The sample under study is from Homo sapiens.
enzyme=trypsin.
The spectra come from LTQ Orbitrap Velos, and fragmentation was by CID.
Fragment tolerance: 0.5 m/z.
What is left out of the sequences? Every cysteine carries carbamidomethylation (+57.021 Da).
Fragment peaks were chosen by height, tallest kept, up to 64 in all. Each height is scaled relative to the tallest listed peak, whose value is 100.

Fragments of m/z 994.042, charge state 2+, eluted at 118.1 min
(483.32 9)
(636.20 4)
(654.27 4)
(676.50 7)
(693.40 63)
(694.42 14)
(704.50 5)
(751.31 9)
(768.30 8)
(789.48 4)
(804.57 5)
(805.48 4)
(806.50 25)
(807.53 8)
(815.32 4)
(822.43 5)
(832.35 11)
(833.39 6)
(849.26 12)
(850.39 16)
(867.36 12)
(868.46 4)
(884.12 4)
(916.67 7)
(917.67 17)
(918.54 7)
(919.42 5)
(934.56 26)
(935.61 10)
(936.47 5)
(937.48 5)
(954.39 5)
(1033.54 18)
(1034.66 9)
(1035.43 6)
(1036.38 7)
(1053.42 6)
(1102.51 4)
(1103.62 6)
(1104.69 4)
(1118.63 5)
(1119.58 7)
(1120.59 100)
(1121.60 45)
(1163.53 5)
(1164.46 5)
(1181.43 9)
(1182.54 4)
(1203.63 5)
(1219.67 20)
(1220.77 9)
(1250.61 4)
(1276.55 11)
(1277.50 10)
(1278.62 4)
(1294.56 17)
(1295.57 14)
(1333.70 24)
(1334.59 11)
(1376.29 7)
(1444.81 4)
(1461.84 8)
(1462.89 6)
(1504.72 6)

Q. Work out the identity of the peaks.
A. 483.32: y4; 693.40: y6; 806.50: y7; 934.56: y8; 1033.54: y9; 1120.59: y10; 1219.67: y11; 1333.70: y12; 1461.84: y13; 884.12: y16^2+; 654.27: b6; 768.30: b7; 867.36: b8; 954.39: b9; 1053.42: b10; 1181.43: b11; 1294.56: b12; 1504.72: b14; 789.48: y7-NH3; 1102.51: y10-H2O; 1103.62: y10-NH3; 1444.81: y13-NH3; 636.20: b6-H2O; 751.31: b7-NH3; 849.26: b8-H2O; 850.39: b8-NH3; 1036.38: b10-NH3; 1163.53: b11-H2O; 1164.46: b11-NH3; 1276.55: b12-H2O; 694.42: y6 iso1; 807.53: y7 iso1; 868.46: b8 iso1; 935.61: y8 iso1; 1034.66: y9 iso1; 1104.69: y10-NH3 iso1; 1121.60: y10 iso1; 1182.54: b11 iso1; 1220.77: y11 iso1; 1295.57: b12 iso1; 1334.59: y12 iso1; 1462.89: y13 iso1

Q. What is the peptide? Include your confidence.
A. YGGTFQNVSVQLPITLNK[Label:13C(6)15N(2)] - 0.99

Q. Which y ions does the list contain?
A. y4, y6, y7, y8, y9, y10, y11, y12, y13 and y16.